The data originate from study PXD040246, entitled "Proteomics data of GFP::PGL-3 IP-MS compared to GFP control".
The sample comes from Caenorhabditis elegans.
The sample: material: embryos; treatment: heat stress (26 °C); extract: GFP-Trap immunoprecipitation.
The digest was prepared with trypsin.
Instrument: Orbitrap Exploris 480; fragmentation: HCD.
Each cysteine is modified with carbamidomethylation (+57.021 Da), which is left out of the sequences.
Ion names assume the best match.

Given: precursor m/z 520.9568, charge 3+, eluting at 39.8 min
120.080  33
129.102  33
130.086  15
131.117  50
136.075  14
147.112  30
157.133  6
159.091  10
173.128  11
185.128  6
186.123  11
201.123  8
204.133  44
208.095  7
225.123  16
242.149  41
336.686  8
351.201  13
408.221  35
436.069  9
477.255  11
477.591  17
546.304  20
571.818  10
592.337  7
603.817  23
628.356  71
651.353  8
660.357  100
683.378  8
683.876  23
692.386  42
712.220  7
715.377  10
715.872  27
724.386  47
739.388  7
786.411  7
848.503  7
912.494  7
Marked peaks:
- 147.112: y1
- 204.133: y2
- 351.201: y3
- 408.221: y4
- 592.337: y6
- 546.304: y10^2+
- 603.817: y11^2+
- 660.357: y12^2+
- 724.386: y13^2+
- 242.149: b2
- 129.102: y1-H2O
- 130.086: y1-NH3
- 186.123: y2-H2O
- 571.818: y11-CH4SO^2+
- 628.356: y12-CH4SO^2+
- 651.353: y12-H2O^2+
- 692.386: y13-CH4SO^2+
- 715.377: y13-H2O^2+
- 715.872: y13-NH3^2+
- 225.123: b2-NH3
- 157.133: internal AI-CO
- 185.128: internal AI
- 120.080: imm. F
ID: IQLDRPVM(ox)AIGFGK [very strong]
Molecular formula: C70H117N19O19S
Theoretical neutral mass: 1559.8494 Da
Explained intensity: 75%
Bond coverage: 9 of 13